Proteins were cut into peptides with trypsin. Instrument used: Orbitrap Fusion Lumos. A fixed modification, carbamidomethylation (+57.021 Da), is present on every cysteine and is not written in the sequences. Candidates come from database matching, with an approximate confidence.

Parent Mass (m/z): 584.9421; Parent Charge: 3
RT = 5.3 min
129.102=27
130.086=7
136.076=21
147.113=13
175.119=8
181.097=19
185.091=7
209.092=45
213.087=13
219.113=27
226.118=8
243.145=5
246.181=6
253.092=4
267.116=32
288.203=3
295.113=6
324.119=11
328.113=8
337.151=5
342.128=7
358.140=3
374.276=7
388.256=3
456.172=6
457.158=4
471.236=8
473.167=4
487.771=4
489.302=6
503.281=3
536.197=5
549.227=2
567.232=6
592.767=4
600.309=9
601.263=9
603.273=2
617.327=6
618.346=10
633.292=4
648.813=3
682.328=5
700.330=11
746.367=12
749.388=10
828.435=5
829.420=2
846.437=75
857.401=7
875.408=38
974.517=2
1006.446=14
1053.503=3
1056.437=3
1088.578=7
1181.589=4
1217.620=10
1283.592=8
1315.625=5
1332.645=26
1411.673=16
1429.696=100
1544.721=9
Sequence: [-17.0265]-QPDPDENKPMEDKVK - firm, 99%
Monoisotopic mass: 1751.8036 Da; Precursor mass error: +0.5 ppm; Cleavages seen: 13 of 14; Stretches of unproven order: Q1-P2
Peak labels:
129.102=27 y1-H2O
130.086=7 y1-NH3
136.076=21 unassigned
147.113=13 y1
175.119=8 unassigned
181.097=19 a2
185.091=7 internal PD-CO
209.092=45 b2
213.087=13 internal PD
219.113=27 unassigned
226.118=8 unassigned
243.145=5 internal NK
246.181=6 y2
253.092=4 unassigned
267.116=32 unassigned
288.203=3 unassigned
295.113=6 unassigned
324.119=11 b3
328.113=8 internal DPD
337.151=5 unassigned
342.128=7 internal PDE
358.140=3 internal PME
374.276=7 y3
388.256=3 unassigned
456.172=6 internal PDEN
457.158=4 internal DPDE
471.236=8 internal NKPM
473.167=4 internal PMED
487.771=4 y8++
489.302=6 y4
503.281=3 unassigned
536.197=5 b5
549.227=2 unassigned
567.232=6 unassigned
592.767=4 unassigned
600.309=9 y10-H2O++
601.263=9 internal PMEDK
603.273=2 unassigned
617.327=6 unassigned
618.346=10 y5
633.292=4 unassigned
648.813=3 unassigned
682.328=5 unassigned
700.330=11 internal PMEDKV
746.367=12 unassigned
749.388=10 y6
828.435=5 y7-H2O
829.420=2 y7-NH3
846.437=75 y7
857.401=7 unassigned
875.408=38 unassigned
974.517=2 unassigned
1006.446=14 unassigned
1053.503=3 unassigned
1056.437=3 unassigned
1088.578=7 y9
1181.589=4 unassigned
1217.620=10 y10
1283.592=8 unassigned
1315.625=5 y11-NH3
1332.645=26 y11
1411.673=16 unassigned
1429.696=100 y12
1544.721=9 y13